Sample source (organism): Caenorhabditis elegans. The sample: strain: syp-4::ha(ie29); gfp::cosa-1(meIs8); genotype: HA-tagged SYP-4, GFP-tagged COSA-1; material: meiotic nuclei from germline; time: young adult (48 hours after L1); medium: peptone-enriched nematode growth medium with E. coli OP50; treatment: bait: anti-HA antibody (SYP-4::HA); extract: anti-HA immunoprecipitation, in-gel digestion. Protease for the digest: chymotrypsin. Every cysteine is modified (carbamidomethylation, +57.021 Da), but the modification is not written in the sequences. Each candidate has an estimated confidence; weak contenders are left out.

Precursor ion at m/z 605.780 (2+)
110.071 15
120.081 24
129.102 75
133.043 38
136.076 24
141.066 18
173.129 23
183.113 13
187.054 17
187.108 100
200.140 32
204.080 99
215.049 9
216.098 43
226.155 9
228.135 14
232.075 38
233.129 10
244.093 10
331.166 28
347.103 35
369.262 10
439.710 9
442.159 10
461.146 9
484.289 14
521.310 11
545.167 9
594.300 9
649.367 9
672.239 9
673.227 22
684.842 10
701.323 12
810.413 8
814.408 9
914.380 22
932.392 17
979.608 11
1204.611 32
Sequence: CADNTGAKNLF
Confidence in the match: confident, 99%
Alternatives: none close
Mods: only the fixed ones
Monoisotopic mass: 1209.5448 Da
Source protein: Large ribosomal subunit protein uL14 (rpl-23, P48158)
Location: 28-38
Species: Caenorhabditis elegans
Peptide ends: one end was not made by the enzyme
Order not shown by the fragments: C1-A2, G6-A7, K8-N9, L10-F11
Fragment ions:
110.071 15 ?
120.081 24 imm. F
129.102 75 ?
133.043 38 a1
136.076 24 ?
141.066 18 ?
173.129 23 ?
183.113 13 ?
187.054 17 ?
187.108 100 ?
200.140 32 ?
204.080 99 a2
215.049 9 ?
216.098 43 ?
226.155 9 ?
228.135 14 ?
232.075 38 b2
233.129 10 ?
244.093 10 ?
331.166 28 ?
347.103 35 b3
369.262 10 ?
439.710 9 ?
442.159 10 ?
461.146 9 b4
484.289 14 ?
521.310 11 y4
545.167 9 b5-NH3
594.300 9 ?
649.367 9 y6
672.239 9 b7-H2O
673.227 22 b7-NH3
684.842 10 ?
701.323 12 ?
810.413 8 ?
814.408 9 ?
914.380 22 b9-H2O
932.392 17 b9
979.608 11 ?
1204.611 32 ?